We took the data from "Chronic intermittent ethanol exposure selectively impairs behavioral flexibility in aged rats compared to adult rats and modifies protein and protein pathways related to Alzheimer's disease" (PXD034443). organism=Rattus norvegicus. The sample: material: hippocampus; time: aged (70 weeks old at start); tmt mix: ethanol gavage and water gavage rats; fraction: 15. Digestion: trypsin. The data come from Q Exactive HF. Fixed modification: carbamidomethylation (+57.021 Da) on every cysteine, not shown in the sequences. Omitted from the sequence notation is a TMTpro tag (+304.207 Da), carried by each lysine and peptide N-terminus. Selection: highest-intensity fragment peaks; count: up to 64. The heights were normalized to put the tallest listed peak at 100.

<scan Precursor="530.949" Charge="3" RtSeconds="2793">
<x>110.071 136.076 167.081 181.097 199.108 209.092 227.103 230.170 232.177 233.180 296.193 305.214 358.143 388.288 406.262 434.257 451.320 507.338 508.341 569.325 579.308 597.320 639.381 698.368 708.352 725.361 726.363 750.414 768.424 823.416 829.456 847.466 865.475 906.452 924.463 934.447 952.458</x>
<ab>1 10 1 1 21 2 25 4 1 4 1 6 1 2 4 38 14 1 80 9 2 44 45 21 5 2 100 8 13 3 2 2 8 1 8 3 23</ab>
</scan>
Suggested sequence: EYEPEMGK - very strong, 99%
Modifications: only the fixed ones | Formula: C58[13C]14H113N11[15N]4O22S | Calculated mass: 1589.8256 Da | Backbone bonds with an ion: 7 of 7 | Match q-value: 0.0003 | Residues whose order the peaks leave open: none
Fragment matches: 726.36 [b3], 508.34 [y2], 639.38 [y3], 597.32 [b2], 434.26 [b1], 227.10 [EP internal], 952.46 [b5], 698.37 [a3], 199.11 [EP-28 internal], 451.32 [y1], 768.42 [y4], 136.08 [immonium Y], 569.33 [a2], 924.46 [a5], 750.41 [y4-18], 865.48 [y5], 305.21 [intact tag], 708.35 [b3-18], 406.26 [a1], 934.45 [b5-18], 823.42 [b4], 847.47 [y5-18], 209.09 [EP-18 internal], 579.31 [b2-18], 358.14 [PEM internal]